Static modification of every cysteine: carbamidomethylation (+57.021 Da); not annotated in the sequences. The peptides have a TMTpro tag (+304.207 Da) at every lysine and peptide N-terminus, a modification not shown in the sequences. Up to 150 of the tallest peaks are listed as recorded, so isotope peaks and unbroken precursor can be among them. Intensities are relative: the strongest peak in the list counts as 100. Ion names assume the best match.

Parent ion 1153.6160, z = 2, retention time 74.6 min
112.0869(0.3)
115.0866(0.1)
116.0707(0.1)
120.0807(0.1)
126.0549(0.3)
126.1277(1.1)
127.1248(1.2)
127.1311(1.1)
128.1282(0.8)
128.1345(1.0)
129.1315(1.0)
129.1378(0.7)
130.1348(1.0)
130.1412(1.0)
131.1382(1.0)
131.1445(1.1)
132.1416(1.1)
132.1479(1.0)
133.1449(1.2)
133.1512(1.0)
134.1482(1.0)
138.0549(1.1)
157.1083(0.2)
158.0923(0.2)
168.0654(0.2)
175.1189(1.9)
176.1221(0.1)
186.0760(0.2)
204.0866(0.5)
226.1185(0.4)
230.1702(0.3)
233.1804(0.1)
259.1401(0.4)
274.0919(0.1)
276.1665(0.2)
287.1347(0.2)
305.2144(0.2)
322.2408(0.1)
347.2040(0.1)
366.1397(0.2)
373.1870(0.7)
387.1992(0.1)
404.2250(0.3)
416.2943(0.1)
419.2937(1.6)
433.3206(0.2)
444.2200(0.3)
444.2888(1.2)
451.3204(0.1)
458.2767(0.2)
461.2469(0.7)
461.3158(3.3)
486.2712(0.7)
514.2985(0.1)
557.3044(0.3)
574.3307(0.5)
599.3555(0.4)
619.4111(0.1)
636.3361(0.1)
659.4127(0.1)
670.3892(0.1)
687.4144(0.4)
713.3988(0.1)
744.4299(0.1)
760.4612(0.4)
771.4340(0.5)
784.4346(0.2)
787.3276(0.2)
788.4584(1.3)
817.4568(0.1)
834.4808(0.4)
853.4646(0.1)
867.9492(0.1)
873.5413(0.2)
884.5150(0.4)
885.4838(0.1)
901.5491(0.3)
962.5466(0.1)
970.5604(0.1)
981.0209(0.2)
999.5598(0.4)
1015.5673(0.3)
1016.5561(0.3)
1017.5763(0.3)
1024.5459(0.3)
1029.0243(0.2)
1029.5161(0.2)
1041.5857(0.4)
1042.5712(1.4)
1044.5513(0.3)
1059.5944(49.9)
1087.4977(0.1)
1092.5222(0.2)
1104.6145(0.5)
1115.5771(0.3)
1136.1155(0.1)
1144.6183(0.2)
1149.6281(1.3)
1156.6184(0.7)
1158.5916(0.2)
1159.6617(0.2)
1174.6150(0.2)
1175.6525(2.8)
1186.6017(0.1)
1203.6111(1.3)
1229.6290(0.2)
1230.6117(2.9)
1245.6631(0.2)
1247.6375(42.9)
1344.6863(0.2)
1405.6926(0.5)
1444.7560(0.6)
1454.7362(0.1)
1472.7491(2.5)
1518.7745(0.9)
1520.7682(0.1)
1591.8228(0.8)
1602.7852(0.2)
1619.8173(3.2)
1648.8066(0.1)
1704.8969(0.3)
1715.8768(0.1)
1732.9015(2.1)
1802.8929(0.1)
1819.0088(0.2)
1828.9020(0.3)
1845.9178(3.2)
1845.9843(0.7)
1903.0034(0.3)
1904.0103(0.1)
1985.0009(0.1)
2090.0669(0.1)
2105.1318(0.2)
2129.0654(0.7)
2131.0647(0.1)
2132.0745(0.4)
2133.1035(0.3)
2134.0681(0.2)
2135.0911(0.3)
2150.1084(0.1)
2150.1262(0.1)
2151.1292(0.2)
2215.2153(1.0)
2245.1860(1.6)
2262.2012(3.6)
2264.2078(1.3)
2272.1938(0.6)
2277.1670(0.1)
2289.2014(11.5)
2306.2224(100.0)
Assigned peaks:
175.12 y1
276.17 y2
347.20 y3
404.23 y4
461.25 y5
574.33 y6
687.41 y7
834.48 y8
962.55 y9
1059.59 y10
1174.62 y11
1245.66 y12
1405.69 y13
1518.77 y14
1845.92 y17
461.32 b1
659.41 b3
788.46 b4
901.55 b5
1247.64 b8
1344.69 b9
1472.75 b10
1619.82 b11
1732.90 b12
1845.98 b13
1903.00 b14
157.11 y1-H2O
158.09 y1-NH3
259.14 y2-NH3
387.20 y4-NH3
444.22 y5-NH3
557.30 y6-NH3
670.39 y7-NH3
817.46 y8-NH3
1041.59 y10-H2O
1042.57 y10-NH3
1156.62 y11-H2O
1828.90 y17-NH3
771.43 b4-NH3
884.52 b5-NH3
1044.55 b6-NH3
1115.58 b7-NH3
1229.63 b8-H2O
1230.61 b8-NH3
1454.74 b10-H2O
1602.79 b11-NH3
1715.88 b12-NH3
433.32 a1
760.46 a4
1444.76 a10
1591.82 a11
1704.90 a12
1144.62 parent-H2O^2
2306.22 parent
226.12 internal PQ
287.13 internal GGAT
373.19 internal PQF
486.27 internal PQFI
599.36 internal PQFII
112.09 Imm-R-NH3
120.08 Imm-F
305.21 cleaved tag
126.13 tag reporter
127.12 tag reporter
127.13 tag reporter
128.13 tag reporter
128.13 tag reporter
129.13 tag reporter
129.14 tag reporter
130.13 tag reporter
130.14 tag reporter
131.14 tag reporter
131.14 tag reporter
132.14 tag reporter
132.15 tag reporter
133.14 tag reporter
133.15 tag reporter
134.15 tag reporter
176.12 y1 M+1
1904.01 b14 M+1
Candidates, best first:
1. RPTEICADPQFIIGGATR (confidence 90%)
Mods: only the fixed ones
Mass error: +0.0 ppm
Intensity explained: 86%
Protein match: Calpain-2 catalytic subunit (Capn2, Q07009)
Position in protein: 77-94
Species: Rattus norvegicus
Order not fixed by the main ion series: P2-T3

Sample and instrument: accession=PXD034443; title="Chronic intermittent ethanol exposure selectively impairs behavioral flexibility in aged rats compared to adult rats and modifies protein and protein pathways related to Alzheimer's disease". The sample was sourced from Rattus norvegicus. Digestion of the proteins employed trypsin. Instrument used: Q Exactive HF.